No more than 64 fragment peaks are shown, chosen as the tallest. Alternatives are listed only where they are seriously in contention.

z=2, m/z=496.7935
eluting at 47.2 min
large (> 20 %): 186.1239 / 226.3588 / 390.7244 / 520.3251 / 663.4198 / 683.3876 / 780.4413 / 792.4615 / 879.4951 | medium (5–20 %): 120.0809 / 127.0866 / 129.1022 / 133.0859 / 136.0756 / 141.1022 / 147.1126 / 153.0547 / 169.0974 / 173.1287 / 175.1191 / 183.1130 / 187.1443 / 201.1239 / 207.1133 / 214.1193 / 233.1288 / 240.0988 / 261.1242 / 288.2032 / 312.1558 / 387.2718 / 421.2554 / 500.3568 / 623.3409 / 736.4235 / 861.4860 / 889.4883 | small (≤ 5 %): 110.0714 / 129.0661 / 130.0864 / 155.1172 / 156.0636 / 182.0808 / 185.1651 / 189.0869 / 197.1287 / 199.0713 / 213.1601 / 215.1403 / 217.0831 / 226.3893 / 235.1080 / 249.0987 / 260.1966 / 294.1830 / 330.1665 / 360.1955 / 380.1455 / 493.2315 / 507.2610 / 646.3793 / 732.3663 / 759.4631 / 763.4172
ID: LSEYIVLR (almost certain, 99%)
PTMs: none
Formula: C46H77N11O13
Theoretical neutral mass: 991.5702 Da
Precursor mass error: +2.2 ppm
Explained intensity: 30%
Backbone bonds with an ion: 7 of 7
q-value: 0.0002
Protein match: Neuron navigator 2 (NAV2, Q8IVL1)
Observed mass: 991.572 Da
Stretches of unproven order: none
Fragment matches: 175.1191 y_1; 288.2032 y_2; 387.2718 y_3; 500.3568 y_4; 663.4198 y_5; 792.4615 y_6; 879.4951 y_7; 201.1239 b_2; 330.1665 b_3; 493.2315 b_4; 861.4860 y_7-H2O; 183.1130 b_2-H2O; 312.1558 b_3-H2O; 173.1287 a_2; 380.1455 int SEY; 136.0756 imm Y

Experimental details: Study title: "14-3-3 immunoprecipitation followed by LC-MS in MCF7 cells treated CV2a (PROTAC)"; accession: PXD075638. Sample source (organism): Homo sapiens. Proteolysis was carried out with trypsin. Fragmentation: HCD; instrument: Orbitrap Exploris 480.